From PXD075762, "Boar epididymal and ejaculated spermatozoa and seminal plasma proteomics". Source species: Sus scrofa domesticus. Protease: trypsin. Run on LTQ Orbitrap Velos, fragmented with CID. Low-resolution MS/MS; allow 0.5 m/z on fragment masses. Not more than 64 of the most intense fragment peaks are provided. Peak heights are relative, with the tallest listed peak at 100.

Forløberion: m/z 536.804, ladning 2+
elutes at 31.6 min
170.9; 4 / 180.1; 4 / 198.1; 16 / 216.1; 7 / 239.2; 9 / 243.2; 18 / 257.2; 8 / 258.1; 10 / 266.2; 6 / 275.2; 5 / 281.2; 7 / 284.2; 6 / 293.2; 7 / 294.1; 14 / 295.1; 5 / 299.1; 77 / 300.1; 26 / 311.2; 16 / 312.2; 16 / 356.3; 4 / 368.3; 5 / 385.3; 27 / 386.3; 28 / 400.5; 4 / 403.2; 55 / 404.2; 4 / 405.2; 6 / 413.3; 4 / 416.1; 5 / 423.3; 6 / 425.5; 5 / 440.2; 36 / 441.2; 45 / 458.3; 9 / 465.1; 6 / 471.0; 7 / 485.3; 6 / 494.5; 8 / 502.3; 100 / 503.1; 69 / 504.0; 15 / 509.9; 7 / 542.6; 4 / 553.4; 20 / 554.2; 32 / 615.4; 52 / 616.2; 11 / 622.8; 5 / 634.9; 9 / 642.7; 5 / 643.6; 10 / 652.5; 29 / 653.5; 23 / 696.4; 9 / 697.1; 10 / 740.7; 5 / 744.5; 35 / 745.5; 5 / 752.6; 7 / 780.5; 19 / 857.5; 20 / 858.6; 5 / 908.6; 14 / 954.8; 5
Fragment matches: y2 = 275.2, y3 = 403.2, y4 = 502.3, y5 = 615.4, y6 = 744.5, y7 = 857.5, b2 = 216.1, b4 = 458.3, y2-H2O = 257.2, y2-NH3 = 258.1, y3-H2O = 385.3, y3-NH3 = 386.3, y4-NH3 = 485.3, b2-H2O = 198.1, b3-H2O = 311.2, b4-H2O = 440.2, b4-NH3 = 441.2, b5-H2O = 553.4, b6-H2O = 652.5, b7-H2O = 780.5, y3 iso1 = 404.2, y5 iso1 = 616.2, y6 iso1 = 745.5, y7 iso1 = 858.6
Candidate: QSIELVQQK
Estimated confidence: 0.99
Other possibilities: none
Intensity explained: 54%
Protein's organism: Sus scrofa